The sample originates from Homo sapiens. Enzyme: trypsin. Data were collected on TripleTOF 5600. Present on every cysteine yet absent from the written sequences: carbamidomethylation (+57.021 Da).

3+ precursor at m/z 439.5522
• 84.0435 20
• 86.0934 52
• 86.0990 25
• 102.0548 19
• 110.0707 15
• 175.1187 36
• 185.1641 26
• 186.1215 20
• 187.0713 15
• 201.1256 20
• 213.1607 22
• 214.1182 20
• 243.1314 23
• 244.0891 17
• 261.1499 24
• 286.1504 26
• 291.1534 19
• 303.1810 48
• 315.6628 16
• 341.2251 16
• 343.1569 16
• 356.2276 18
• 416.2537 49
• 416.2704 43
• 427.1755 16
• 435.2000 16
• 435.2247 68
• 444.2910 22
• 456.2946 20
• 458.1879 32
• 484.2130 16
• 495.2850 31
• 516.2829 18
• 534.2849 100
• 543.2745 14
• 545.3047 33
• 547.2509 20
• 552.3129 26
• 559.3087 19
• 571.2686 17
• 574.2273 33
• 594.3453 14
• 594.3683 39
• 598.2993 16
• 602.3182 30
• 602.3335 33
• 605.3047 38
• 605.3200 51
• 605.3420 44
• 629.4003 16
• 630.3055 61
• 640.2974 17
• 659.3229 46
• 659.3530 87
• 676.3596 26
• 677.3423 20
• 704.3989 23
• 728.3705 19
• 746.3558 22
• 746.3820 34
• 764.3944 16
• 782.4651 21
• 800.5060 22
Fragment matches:
y1 +R	175.1187
y2 +Q	303.1810
y3 +L	416.2537
y4 +E	545.3047
y5 +G	602.3182
y6 +G	659.3530
y7 +S	746.3820
b2 +NV	214.1182
b3 +E	343.1569
b4 +D	458.1879
b5 +L	571.2686
y2-17	286.1504
y7-18	728.3705
y10-18(2+)	543.2745
b6-18	640.2974
a2	186.1215
immonium E-18	84.0435
immonium L/I	86.0990
immonium E	102.0548
Match: NVEDLSGGELQR
Estimated confidence: 0.99
Modifications: none
Formula: C53H89N17O22
Monoisotopic mass: 1315.6368 Da
Backbone bonds with an ion: 10 of 11
Protein match: ATP-binding cassette sub-family E member 1 (ABCE1, P61221)
Location: 213-224
Organism: Homo sapiens
Precursor neutral mass: 1315.635 Da